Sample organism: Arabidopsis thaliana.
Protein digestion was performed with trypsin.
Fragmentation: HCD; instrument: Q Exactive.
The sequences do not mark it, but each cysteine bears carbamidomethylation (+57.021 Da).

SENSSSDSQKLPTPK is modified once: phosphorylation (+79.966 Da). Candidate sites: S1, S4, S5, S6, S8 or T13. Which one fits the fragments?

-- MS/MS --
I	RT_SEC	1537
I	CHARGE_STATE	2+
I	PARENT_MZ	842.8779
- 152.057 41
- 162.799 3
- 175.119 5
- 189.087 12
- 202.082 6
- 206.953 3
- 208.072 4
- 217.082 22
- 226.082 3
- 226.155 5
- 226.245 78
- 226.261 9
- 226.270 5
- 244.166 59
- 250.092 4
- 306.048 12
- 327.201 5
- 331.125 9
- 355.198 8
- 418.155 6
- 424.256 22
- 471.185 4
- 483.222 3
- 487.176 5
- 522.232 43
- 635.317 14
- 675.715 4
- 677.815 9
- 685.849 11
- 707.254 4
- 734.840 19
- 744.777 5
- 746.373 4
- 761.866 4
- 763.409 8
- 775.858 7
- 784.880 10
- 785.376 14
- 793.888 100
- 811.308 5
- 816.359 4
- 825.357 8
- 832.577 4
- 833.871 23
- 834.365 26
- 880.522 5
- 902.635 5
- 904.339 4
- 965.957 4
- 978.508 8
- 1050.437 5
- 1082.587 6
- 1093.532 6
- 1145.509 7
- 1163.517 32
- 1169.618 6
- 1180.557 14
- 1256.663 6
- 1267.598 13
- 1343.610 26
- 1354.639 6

T13, not S8, is consistent with y4 at 522.232, y5 at 635.317 and y6 at 763.409. Evidence: y4 at 522.232, y5 at 635.317 and y6 at 763.409. Fits T13. Does not fit S6. Ion(s) y4 at 522.232, y5 at 635.317 and b11 at 1163.517: match for T13, no match for S5. It is on T13, making the peptide SENSSSDSQKLPT(ph)PK.

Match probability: 99%
Peak annotations: a2 = 189.087, internal-NS = 202.082, b2 = 217.082, y2-18 = 226.155, y2 = 244.166, y3-98 = 327.201, b3 = 331.125, b4 = 418.155, y4-98 = 424.256, b5-18 = 487.176, y4 = 522.232, y5 = 635.317, y12(2+) = 677.815, y13-98(2+) = 685.849, b7 = 707.254, y13(2+) = 734.840, y6-17 = 746.373, y6 = 763.409, prec-98(2+) = 793.888, prec-18(2+) = 833.871, prec-17(2+) = 834.365, y8-98 = 880.522, b9-18 = 904.339, y8 = 978.508, b10 = 1050.437, y10-98 = 1082.587, y9 = 1093.532, b11-18 = 1145.509, b11 = 1163.517, y11-98 = 1169.618, y10 = 1180.557, y12-98 = 1256.663, y11 = 1267.598, b13-98 = 1343.610, y12 = 1354.639